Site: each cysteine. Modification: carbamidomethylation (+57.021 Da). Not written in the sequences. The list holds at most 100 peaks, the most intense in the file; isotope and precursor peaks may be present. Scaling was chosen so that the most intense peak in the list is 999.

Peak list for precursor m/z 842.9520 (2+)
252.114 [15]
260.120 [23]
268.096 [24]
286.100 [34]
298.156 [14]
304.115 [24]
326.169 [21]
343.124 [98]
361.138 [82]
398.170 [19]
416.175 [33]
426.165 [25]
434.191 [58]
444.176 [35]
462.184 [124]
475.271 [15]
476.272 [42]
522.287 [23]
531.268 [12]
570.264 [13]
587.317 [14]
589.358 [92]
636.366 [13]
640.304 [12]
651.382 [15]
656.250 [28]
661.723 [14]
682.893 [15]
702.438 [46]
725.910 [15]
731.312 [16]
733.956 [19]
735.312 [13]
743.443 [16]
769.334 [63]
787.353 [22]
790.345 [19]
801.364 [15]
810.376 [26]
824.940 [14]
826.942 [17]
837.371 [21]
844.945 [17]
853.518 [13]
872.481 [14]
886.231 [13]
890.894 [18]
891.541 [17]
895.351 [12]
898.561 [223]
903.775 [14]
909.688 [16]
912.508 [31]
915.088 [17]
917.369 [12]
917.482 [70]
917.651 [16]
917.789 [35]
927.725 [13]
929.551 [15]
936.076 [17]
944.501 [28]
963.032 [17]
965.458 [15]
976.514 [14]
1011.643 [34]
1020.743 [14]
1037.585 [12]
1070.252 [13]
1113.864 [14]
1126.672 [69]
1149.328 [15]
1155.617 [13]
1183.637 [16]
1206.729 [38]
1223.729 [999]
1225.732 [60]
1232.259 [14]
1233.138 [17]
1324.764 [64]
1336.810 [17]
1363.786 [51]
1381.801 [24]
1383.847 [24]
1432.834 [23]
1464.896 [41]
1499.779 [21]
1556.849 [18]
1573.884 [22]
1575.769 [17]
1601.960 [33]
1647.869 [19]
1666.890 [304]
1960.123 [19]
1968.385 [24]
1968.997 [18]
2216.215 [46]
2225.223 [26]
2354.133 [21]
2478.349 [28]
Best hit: [+42.0106]-SSSGTPDLPVLLTDLK
Conf.: 99%
Modifications: acetylation on the N-terminus
Calculated mass: 1683.8931 Da
Mass error: -2.2 ppm
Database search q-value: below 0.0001
Peak assignments: b3-H2O = 286.100, b3 = 304.115, PDL internal = 326.169, b4-H2O = 343.124, b4 = 361.138, a5 = 434.191, b5-H2O = 444.176, b5 = 462.184, y4 = 476.272, y5 = 589.358, b7-H2O = 656.250, y13-NH3++ = 682.893, y6 = 702.438, y14-H2O++ = 725.910, b8-H2O = 769.334, b8 = 787.353, y8 = 898.561, b10-H2O = 965.458, y9 = 1011.643, y10 = 1126.672, y11 = 1223.729, y12 = 1324.764, y13-H2O = 1363.786, y13 = 1381.801

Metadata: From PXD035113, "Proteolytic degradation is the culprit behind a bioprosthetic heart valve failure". Taxon: Homo sapiens. Proteins were subjected to digestion with trypsin. MS instrument: maXis.